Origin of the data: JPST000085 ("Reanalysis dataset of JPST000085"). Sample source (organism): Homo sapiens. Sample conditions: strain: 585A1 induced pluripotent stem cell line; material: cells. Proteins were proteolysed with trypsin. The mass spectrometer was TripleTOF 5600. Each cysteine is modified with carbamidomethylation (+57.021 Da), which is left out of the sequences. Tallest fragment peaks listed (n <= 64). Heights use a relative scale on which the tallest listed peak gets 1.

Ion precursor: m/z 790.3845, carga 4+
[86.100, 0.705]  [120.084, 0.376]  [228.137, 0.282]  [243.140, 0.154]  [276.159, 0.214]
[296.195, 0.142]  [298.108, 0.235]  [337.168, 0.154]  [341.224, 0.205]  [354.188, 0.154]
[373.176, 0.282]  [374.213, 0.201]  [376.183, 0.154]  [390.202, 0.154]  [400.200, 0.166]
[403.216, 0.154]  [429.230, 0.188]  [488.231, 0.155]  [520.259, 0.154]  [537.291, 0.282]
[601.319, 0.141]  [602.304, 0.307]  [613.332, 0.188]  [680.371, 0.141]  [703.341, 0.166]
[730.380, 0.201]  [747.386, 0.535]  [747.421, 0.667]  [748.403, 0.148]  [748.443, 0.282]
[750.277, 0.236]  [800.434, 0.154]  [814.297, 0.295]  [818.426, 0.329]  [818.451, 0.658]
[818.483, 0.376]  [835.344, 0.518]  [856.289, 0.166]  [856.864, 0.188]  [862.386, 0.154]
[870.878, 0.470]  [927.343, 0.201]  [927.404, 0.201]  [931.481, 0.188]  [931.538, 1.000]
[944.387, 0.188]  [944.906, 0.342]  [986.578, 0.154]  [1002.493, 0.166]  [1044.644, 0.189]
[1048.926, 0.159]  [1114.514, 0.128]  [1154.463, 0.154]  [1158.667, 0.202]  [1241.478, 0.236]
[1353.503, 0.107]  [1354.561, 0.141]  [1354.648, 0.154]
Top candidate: ISDCDGAHAPGCLEEGAFINLLAPLFNEK
Certainty: 0.90
Close rivals: n/a
Modified residues: only the fixed ones
Calculated monoisotopic mass: 3157.4849 Da
Precursor mass error: +7.6 ppm
Matched intensity: 39%
Cleavages seen: 10 of 28
Source protein: CDK5 regulatory subunit-associated protein 2 (CDK5RAP2, Q96SN8)
Residues: 756-784
Precursor neutral mass: 3157.509 Da
Order not fixed by the main ion series: I1-C12, E14-G16, A17-F18, N20-L21, P24-F26, E28-K29
Ions assigned: 120.084: Imm-F; 276.159: y2; 337.168: internal GAHA; 341.224: internal INL; 373.176: y3-17; 374.213: y6^2; 390.202: y3; 730.380: y6-17; 747.421: y6; 800.434: y7-18; 818.451: y7; 835.344: b16^2; 931.538: y8; 944.387: b18^2; 1114.514: b21^2; 1158.667: y10; 1241.478: b12; 1354.561: b13